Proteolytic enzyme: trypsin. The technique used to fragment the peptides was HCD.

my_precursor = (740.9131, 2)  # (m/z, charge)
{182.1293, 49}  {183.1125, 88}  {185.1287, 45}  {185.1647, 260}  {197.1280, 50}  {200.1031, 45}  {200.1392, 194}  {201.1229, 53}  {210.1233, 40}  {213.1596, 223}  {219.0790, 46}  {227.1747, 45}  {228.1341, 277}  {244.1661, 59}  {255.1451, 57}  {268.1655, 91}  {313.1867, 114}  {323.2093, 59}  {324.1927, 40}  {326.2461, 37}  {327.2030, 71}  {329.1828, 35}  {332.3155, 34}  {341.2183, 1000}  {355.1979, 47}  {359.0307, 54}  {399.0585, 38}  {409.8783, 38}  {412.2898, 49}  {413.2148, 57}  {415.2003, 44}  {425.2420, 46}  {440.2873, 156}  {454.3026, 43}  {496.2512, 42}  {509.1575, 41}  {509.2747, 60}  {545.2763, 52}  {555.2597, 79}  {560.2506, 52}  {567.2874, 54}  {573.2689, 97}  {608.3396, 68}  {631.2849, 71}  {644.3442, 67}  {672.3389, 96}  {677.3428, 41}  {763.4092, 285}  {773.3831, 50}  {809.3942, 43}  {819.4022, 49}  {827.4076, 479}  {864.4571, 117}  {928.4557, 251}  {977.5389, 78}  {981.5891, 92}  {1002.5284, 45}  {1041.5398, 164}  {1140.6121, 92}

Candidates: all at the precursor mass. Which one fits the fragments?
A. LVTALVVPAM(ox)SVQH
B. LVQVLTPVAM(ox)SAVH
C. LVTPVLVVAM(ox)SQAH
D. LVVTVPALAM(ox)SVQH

Answer: B
b and y ions that find a matching peak: 1 for A, 11 for B, 1 for C and 1 for D.

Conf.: 99%
Annotated peaks: y2 at 255.1451, y4 at 413.2148, y5 at 560.2506, y6 at 631.2849, y8 at 827.4076, y9 at 928.4557, y10 at 1041.5398, y11 at 1140.6121, b2 at 213.1596, b3 at 341.2183, b4 at 440.2873, y5-CH4SO at 496.2512, y6-CH4SO at 567.2874, y8-CH4SO at 763.4092, y8-H2O at 809.3942, y9-CH4SO at 864.4571, y10-CH4SO at 977.5389, b3-H2O at 323.2093, b3-NH3 at 324.1927, a2 at 185.1647, a4 at 412.2898, internal PV at 197.1280, internal VQ-CO at 200.1392, internal AM(ox) at 219.0790, internal VQ at 228.1341, internal PVA at 268.1655, internal VQV at 327.2030, internal PVAM(ox) at 415.2003, internal PVAM(ox)SA at 573.2689